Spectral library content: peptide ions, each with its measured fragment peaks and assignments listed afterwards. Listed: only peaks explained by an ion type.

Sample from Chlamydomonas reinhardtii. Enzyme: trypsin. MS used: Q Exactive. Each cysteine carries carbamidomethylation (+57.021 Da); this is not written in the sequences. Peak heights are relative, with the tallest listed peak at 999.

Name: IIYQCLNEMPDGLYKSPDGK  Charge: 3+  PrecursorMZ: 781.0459
292.128 33 internal YQ
383.191 40 internal PDGL
390.242 60 b3
416.215 71 y4
503.247 57 y5
531.263 35 y10-H2O++
565.248 81 internal IYQC
588.795 183 y11++
631.347 45 y6
654.328 52 y12++
678.325 63 b5
705.662 303 y18+++
709.829 26 y13-H2O++
718.838 54 y13++
743.353 77 y19+++
794.403 42 y7
912.427 143 y16++
964.513 123 y9
967.932 130 y17-NH3++
976.441 142 y17++
1017.461 33 b8-NH3
1034.513 34 b8
1069.502 28 b18++
1114.521 77 y19++
1176.592 56 y11
1550.737 135 y14
1663.799 164 y15
2114.958 999 y18
2341.126 530 parent
Assignment confidence: 0.99

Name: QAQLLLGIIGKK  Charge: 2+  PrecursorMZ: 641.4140
311.136 307 b3-NH3
328.161 174 b3
332.232 218 y3
423.229 82 b4-H2O
424.217 99 b4-NH3
426.268 162 internal AQLL
445.315 438 y4
469.329 100 y9-NH3++
537.298 134 b5-NH3
615.417 461 y6
632.895 353 parent-NH3++
706.420 58 b7-H2O
728.501 999 y7
819.524 217 b8-H2O
841.587 942 y8
932.584 99 b9-H2O
954.673 668 y9
990.601 39 b10-NH3
1082.719 29 y10
1153.761 92 y11
Assignment confidence: 0.99

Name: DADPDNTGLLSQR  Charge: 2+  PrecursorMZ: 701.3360
284.087 237 b3-H2O
390.206 330 y3
428.175 100 internal PDNT
496.170 131 b5-H2O
503.292 292 y4
541.780 695 y10-H2O++
550.783 999 y10++
608.304 424 y11++
673.399 742 y6
711.264 177 b7-H2O
729.274 151 b7
774.444 167 y7
871.464 88 y8-NH3
888.486 209 y8
986.504 229 y9-NH3
1003.522 105 y9
1083.537 175 y10-NH3
1100.567 679 y10
1215.614 151 y11
1227.556 56 b12
Assignment confidence: 0.99